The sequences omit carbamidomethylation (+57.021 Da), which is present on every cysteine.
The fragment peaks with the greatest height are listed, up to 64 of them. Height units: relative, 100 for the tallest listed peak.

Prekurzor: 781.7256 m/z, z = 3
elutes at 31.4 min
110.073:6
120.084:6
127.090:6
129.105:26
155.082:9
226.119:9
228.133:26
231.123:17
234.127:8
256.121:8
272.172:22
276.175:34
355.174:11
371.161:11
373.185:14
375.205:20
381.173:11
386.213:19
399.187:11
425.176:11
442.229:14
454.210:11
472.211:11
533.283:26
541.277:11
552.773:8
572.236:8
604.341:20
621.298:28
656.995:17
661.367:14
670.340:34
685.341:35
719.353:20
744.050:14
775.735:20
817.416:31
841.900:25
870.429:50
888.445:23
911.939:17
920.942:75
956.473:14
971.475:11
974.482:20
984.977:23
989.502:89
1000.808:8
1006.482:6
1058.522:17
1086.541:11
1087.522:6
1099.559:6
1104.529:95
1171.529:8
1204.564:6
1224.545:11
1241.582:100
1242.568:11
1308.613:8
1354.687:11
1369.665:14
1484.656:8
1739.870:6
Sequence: INFKTGPTDKHDTAFHFNPR
Confidence: confident, 99%
Mods: none
Theoretical neutral mass: 2342.1556 Da
Precursor error: -0.3 ppm
Bonds covered: 15 of 19
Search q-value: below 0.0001
Order taken from the database: I1-N2, P7-D9, P19-R20
Fragment matches:
110.073 imm. H
120.084 imm. F
155.082 int(GP)
228.133 b2+
272.172 y2+
375.205 b3+
386.213 y3+
425.176 int(HDTA)
442.229 int(PTDK)
533.283 y4+
552.773 y9++
604.341 b5+
621.298 y10++
656.995 y17+++
661.367 b6+
670.340 y5+
685.341 y11++
719.353 b13-H2O++
775.735 parent-H2O+++
817.416 y6+
841.900 y14++
870.429 y15++
888.445 y7+
911.939 y16-H2O++
920.942 y16++
956.473 b9-H2O+
971.475 y8-H2O+
974.482 b9+
984.977 y17++
989.502 y8+
1058.522 y18++
1104.529 y9+
1224.545 y10-NH3+
1241.582 y10+
1354.687 b12+
1369.665 y11+

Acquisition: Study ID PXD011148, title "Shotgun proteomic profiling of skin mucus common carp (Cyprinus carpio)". Organism: Cyprinus carpio. The protease used was trypsin. The peptides were measured on TripleTOF 5600.